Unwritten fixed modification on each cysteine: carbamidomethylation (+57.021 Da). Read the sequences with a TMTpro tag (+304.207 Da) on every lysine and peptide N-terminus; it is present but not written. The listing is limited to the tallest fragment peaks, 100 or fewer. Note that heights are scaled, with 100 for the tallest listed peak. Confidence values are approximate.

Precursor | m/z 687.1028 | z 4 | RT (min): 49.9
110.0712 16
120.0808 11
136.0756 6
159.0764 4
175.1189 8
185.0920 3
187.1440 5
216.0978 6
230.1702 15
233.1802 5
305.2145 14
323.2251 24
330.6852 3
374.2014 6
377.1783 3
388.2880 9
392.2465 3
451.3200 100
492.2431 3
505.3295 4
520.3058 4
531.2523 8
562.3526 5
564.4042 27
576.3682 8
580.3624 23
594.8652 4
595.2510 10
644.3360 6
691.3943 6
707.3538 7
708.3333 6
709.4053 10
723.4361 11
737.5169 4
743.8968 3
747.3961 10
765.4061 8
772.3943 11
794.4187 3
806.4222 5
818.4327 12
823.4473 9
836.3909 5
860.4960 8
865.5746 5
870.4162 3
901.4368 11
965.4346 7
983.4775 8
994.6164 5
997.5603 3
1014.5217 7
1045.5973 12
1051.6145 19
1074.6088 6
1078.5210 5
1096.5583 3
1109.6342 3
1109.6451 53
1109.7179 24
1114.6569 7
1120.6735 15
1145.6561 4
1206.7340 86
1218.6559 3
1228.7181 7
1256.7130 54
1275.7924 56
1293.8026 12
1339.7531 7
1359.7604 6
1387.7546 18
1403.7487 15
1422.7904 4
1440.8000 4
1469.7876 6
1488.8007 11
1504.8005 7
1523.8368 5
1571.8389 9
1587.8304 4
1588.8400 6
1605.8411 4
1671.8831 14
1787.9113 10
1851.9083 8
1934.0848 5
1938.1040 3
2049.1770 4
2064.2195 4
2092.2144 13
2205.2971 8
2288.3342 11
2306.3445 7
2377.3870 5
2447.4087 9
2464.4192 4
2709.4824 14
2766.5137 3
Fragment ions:
451.3200 y1
580.3624 y2
709.4053 y3
823.4473 y4
737.5169 b1
865.5746 b2
994.6164 b3
1109.6451 b4
1256.7130 b5
1387.7546 b6
1488.8007 b7
1851.9083 b10
562.3526 y2-H2O
691.3943 y3-H2O
806.4222 y4-NH3
1571.8389 b8-H2O
1787.9113 b10-CH4SO
1228.7181 a5
1359.7604 a6
120.0808 immonium F
305.2145 cleaved tag
Assignment: KQEDFMTTM[Oxidation]DANEEK - 50%; else KQEDFM[Oxidation]TTMDANEEK - 50%
Protein: Spectrin beta chain (Sptbn1, A6JQC5) | Protein positions: 1210-1224 | Precursor neutral mass: 2744.382 Da

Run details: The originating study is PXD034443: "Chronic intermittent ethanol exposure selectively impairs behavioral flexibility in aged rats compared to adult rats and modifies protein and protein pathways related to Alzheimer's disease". The sample was sourced from Rattus norvegicus. Digested with trypsin. The data come from Q Exactive HF.